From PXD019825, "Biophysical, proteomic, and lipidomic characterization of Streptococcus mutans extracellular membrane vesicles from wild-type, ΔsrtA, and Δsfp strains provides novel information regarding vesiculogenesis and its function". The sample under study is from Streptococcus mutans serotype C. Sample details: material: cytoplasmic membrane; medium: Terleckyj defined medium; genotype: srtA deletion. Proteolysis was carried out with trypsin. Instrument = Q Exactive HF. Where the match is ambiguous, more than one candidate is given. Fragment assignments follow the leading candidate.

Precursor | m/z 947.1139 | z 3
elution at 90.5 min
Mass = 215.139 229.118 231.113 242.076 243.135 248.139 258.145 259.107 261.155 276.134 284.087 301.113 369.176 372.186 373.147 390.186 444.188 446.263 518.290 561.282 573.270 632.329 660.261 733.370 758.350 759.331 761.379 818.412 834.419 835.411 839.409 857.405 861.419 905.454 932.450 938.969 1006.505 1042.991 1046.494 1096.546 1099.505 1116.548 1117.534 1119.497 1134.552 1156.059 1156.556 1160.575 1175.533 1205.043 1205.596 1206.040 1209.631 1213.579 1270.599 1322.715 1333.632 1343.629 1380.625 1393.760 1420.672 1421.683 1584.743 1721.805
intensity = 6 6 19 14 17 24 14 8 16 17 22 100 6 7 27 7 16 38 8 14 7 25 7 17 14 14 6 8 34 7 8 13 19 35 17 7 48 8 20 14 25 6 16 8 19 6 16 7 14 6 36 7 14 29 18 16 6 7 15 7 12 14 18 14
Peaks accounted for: 261.155 = y2, 518.290 = y4, 632.329 = y5, 818.412 = y6, 932.450 = y7, 1160.575 = y9, 1421.683 = y11, 1584.743 = y12, 1721.805 = y13, 861.419 = y13²⁺, 1099.505 = y17²⁺, 1156.059 = y18²⁺, 1213.579 = y19²⁺, 301.113 = b3, 372.186 = y3-H2O, 1205.043 = y19-NH3²⁺, 284.087 = b3-NH3, 1156.556 = y18²⁺ 13C
Matches:
1. NGEIDINSFQHYNFLN(+0.98)NWNKENK (0.45)
2. NGEIDINSFQHYN(+0.98)FLNNWNKENK (0.35)
The fragments leave the site open.
Measured neutral mass: 2838.320 Da